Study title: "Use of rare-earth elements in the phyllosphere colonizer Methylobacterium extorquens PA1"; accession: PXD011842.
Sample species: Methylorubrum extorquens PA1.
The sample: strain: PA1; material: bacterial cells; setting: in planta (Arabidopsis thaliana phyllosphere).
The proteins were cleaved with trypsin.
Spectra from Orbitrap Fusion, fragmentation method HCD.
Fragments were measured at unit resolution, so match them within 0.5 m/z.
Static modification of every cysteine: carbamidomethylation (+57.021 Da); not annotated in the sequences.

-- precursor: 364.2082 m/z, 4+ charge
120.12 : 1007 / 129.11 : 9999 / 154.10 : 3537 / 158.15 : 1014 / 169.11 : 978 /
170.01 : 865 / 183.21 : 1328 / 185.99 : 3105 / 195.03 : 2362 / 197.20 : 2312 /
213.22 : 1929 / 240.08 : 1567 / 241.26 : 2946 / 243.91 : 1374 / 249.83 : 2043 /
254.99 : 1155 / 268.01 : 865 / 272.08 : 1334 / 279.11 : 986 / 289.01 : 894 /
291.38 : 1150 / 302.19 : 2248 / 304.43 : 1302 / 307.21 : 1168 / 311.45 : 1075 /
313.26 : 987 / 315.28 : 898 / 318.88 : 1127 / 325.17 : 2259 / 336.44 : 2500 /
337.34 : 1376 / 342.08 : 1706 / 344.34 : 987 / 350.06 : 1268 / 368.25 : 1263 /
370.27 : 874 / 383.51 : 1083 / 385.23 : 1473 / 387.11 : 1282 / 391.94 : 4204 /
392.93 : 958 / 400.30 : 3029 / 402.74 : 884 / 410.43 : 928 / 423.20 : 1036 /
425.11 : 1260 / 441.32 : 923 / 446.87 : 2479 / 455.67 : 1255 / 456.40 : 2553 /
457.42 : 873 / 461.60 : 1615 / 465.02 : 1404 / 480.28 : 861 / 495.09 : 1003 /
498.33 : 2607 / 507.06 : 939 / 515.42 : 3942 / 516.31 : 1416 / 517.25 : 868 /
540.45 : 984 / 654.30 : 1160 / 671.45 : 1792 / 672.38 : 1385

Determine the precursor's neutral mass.
1452.804 Da, found by subtracting 1.00728 from the m/z and multiplying the difference by 4.

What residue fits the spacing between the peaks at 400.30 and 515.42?
The peaks are 115.12 apart, matching aspartate (D) with residue mass 115.03.

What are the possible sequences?
1. IKGQVQEGVDRPK [0.95]

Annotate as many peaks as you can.
  129.11 y1-H2O
  336.44 y6++
  391.94 y7-H2O++ or b7++
  400.30 y3
  465.02 y8++
  515.42 y4
  516.31 y4 isotope
  671.45 y6